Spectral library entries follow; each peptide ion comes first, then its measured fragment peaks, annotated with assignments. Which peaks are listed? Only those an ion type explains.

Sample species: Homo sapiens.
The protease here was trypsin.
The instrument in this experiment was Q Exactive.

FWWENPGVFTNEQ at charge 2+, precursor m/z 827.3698
120.081 = 100 = imm F
334.156 = 94 = b2
159.092 = 76 = imm W
258.109 = 64 = y2-H2O
891.420 = 56 = y8
306.161 = 50 = a2
244.093 = 35 = int. EN
216.098 = 30 = int. TN
492.208 = 30 = int. FTNE
638.280 = 29 = y5
430.174 = 28 = int. WEN
874.401 = 25 = y8-NH3
254.151 = 25 = int. PGV
621.254 = 23 = y5-NH3
316.128 = 22 = int. WE
1016.460 = 22 = b8
276.120 = 22 = y2
390.162 = 21 = y3
401.219 = 18 = int. PGVF
102.056 = 18 = imm E
900.369 = 18 = b7-NH3
155.081 = 17 = int. PG
101.072 = 17 = imm Q
491.210 = 16 = y4
649.279 = 13 = b4
763.327 = 13 = b5
212.103 = 13 = int. NP
363.167 = 12 = int. FTN
231.113 = 11 = int. FT-H2O
368.194 = 11 = int. NPGV
917.396 = 11 = b7
616.313 = 10 = int. PGVFTN
249.123 = 10 = int. FT
873.404 = 10 = y8-H2O
372.152 = 10 = y3-H2O
Probability correct: 0.99